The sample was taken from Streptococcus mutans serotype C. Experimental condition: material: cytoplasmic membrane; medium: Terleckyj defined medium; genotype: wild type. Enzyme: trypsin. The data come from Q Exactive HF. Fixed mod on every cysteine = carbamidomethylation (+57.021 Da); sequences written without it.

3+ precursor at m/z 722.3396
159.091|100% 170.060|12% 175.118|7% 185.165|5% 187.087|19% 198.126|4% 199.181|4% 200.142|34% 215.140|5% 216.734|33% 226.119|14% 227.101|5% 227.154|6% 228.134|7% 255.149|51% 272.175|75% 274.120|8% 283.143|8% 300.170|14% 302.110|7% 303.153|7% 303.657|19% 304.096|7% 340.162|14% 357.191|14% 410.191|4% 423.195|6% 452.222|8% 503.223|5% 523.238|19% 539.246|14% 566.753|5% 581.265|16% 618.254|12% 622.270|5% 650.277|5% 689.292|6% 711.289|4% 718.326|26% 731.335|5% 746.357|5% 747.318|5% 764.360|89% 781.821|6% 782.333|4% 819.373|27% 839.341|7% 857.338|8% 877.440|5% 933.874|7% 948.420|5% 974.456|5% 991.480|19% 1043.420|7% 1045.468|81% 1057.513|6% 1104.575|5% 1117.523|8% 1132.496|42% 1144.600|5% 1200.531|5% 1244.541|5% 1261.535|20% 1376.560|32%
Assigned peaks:
539.246 → y4
764.360 → y6 +PQ
877.440 → y7 +L
991.480 → y8 +N
1104.575 → y9 +L
650.277 → y5-NH3
746.357 → y6-H2O
747.318 → y6-NH3
974.456 → y8-NH3
1045.468 → y19-H2O²⁺
423.195 → b6-H2O
857.338 → b10-H2O
1043.420 → b11-H2O
226.119 → PGA internal
340.162 → PQN internal
503.223 → PQNY internal
618.254 → PQNYD internal
159.091 → imm W
Peptide call: GTGPGAEM(+15.99)TGWLNLPQNYDK (fairly high, 90%)
Chemical formula: C94H141N25O32S; Theoretical neutral mass: 2163.9895 Da; Matched intensity: 39%; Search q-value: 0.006; From protein: Glucose-6-phosphate isomerase (pgi, Q9X670); Protein positions: 38-57; Taxon: Streptococcus mutans
Probably co-isolated: WLGMDWDESPETHENYR (3+, m/z 722.31): y1 175.118, b2 300.170, b3 357.191, y3 452.222, y4 581.265, y5 718.326, y6 819.373, y7 948.420, y9 1132.496